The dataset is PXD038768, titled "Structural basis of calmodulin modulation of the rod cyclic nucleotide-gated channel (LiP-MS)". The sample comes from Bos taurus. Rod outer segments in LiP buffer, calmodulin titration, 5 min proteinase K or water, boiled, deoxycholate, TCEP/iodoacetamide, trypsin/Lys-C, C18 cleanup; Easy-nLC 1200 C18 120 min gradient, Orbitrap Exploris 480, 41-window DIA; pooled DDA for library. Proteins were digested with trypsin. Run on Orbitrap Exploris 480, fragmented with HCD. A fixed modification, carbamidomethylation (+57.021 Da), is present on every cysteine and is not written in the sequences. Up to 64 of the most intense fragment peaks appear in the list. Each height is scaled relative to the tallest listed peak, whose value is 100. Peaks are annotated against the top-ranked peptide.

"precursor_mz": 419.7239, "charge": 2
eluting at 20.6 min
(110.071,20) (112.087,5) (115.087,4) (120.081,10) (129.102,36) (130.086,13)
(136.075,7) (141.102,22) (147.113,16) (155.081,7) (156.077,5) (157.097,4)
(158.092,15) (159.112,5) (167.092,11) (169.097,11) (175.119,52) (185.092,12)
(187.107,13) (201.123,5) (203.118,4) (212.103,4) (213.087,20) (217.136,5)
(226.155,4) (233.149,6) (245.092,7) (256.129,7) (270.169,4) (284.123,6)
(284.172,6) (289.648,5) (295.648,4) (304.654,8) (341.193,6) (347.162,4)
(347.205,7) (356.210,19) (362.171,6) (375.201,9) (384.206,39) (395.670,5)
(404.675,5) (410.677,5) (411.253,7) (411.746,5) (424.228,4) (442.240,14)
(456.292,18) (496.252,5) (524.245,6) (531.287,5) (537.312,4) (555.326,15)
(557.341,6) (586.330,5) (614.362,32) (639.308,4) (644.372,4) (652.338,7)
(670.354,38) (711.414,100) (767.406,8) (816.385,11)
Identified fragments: imm(H) (110.07), y1-H2O (129.10), y1-NH3 (130.09), a2 (141.10), y1 (147.11), b2 (169.10), a3 (256.13), b3 (284.12), y2 (284.17), y3 (341.19), y7-H2O 2+ (375.20), y7 2+ (384.21), y4-H2O (424.23), y4 (442.24), y5-H2O (537.31), y5 (555.33), y6-H2O (652.34), y6 (670.35), y7 (767.41)
Peptide candidates:
  APDITGHK	confident
Precursor mass error: -1.5 ppm | Matched intensity: 36% | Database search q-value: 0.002 | Observed mass: 837.433 Da